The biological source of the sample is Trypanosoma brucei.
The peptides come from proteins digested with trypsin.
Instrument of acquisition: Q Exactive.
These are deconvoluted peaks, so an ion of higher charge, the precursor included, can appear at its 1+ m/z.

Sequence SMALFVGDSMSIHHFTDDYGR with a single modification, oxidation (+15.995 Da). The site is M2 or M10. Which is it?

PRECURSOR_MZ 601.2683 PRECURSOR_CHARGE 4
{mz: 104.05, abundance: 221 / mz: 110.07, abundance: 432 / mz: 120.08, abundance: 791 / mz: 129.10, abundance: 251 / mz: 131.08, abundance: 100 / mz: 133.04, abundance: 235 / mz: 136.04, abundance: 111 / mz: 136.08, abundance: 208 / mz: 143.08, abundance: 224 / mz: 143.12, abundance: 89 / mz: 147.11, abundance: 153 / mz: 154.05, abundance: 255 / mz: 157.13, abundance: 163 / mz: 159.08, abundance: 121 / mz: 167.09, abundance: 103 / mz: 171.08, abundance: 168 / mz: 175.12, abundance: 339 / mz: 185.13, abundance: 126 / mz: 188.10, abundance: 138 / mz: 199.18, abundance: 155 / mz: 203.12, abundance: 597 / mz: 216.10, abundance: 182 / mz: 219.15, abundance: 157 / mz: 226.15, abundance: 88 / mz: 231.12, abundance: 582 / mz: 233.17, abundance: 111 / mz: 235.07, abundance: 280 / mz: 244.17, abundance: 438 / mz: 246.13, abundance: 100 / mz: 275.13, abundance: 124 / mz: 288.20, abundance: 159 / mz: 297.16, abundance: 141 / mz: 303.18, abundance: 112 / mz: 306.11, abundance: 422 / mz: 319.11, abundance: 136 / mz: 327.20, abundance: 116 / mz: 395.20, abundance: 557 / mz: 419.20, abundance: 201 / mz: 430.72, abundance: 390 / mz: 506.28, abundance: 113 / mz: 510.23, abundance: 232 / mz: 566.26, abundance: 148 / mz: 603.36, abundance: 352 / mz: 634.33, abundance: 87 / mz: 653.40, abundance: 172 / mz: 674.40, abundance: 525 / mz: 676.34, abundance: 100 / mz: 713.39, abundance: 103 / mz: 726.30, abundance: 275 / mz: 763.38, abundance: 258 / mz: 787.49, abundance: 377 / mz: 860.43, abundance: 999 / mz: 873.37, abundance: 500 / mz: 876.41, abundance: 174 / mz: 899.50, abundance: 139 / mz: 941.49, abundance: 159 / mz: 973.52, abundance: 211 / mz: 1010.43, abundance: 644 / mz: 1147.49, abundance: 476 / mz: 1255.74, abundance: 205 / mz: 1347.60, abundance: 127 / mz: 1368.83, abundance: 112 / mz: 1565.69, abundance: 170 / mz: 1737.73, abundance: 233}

The site is M2, that is, SM(ox)ALFVGDSMSIHHFTDDYGR. M2, not M10, is consistent with b2 at 235.07, b3 at 306.11 and y15 at 1737.73.

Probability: 99%
Peak assignments:
y1 175.12
y3 395.20
y4 510.23
y6 726.30
y7 873.37
y8 1010.43
y9 1147.49
y11 1347.60
y13 1565.69
y15 1737.73
b2 235.07
b3 306.11
b4 419.20
b5 566.26
b2-CH4SO 171.08
immonium M 104.05
immonium H 110.07
immonium F 120.08
immonium Y 136.08